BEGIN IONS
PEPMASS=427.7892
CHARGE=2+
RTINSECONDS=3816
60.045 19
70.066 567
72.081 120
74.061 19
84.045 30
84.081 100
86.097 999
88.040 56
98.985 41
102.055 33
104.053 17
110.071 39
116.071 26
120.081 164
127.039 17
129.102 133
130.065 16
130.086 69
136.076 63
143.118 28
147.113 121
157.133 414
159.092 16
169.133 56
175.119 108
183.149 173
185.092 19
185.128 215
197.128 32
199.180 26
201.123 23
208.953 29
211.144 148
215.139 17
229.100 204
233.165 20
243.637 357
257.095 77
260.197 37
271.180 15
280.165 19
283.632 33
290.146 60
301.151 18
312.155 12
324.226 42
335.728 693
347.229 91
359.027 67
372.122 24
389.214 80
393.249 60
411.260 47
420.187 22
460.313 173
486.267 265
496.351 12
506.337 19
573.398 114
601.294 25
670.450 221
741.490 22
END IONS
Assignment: LAPLISLK - confident, 99%
Monoisotopic mass: 853.5637 Da
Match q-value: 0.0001
Precursor neutral mass: 853.564 Da
Order taken from the database: none
Marked peaks: 60.045 imm. S, 70.066 imm. P, 84.081 imm. K-NH3, 86.097 imm. L/I, 129.102 y1-H2O, 130.086 y1-NH3, 147.113 y1, 157.133 a2, 183.149 int PL-CO, 185.128 b2, 201.123 int IS, 211.144 int PL, 260.197 y2, 324.226 int PLI, 335.728 y6^2+, 347.229 y3, 411.260 int PLIS, 460.313 y4, 573.398 y5, 670.450 y6, 741.490 y7

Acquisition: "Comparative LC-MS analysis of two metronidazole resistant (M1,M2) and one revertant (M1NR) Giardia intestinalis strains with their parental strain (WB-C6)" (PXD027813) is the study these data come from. Taxonomy: Giardia lamblia ATCC 50803. Sample conditions: material: trophozoite cells; medium: TYI-S-33; strain: WB-C6; genotype: parental, metronidazole sensitive. Enzyme used for proteolysis: trypsin. Run on Q Exactive Plus, fragmented with HCD.